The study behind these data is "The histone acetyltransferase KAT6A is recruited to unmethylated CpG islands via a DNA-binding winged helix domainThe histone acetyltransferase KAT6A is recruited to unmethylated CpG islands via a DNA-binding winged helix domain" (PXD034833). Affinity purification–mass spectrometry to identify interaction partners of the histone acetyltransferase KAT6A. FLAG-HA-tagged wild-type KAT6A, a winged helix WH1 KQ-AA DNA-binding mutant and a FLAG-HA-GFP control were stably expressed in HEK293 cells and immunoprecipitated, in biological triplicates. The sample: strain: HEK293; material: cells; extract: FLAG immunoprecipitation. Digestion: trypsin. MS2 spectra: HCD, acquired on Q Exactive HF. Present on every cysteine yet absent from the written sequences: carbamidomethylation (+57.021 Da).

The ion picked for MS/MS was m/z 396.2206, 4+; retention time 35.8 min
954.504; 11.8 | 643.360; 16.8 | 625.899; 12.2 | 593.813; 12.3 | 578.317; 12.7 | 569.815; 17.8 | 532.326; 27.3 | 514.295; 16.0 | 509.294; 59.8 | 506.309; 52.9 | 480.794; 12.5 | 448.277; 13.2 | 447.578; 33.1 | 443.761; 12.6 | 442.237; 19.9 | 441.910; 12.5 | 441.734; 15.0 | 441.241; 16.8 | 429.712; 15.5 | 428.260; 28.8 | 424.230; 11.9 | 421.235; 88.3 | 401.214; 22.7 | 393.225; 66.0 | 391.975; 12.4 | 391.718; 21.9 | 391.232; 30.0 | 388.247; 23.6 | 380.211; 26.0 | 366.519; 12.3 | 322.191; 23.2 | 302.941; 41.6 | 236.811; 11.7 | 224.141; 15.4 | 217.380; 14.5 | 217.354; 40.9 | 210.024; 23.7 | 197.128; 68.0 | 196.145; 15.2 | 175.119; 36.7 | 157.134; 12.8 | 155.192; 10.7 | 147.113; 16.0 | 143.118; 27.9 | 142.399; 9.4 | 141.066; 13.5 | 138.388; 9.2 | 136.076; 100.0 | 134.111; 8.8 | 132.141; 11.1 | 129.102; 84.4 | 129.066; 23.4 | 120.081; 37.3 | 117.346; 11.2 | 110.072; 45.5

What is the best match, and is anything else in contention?
QLANQKQQHLAFR
Estimated confidence: near certain, 99%

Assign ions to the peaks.
immonium H (110.072); immonium F (120.081); y1 (175.119); b2-H2O (224.141); y2 (322.191); p-H2O⁴⁺ (391.718); y3 (393.225); y7-NH3²⁺ (441.734); y11³⁺ (447.578); y4 (506.309); y8²⁺ (514.295); y9-NH3²⁺ (569.815); y9²⁺ (578.317)

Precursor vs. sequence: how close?
The expected m/z is 396.2207, making the error -0.2 ppm.

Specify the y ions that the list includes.
y1, y2, y3, y4, y8, y9 and y11.

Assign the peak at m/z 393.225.
The peak at m/z 393.225 is assigned to y3, which represents the last 3 residues (AFR), charge 1+.

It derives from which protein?
Pre-rRNA-processing protein TSR1 homolog (TSR1, Q2NL82), residues 235 to 247.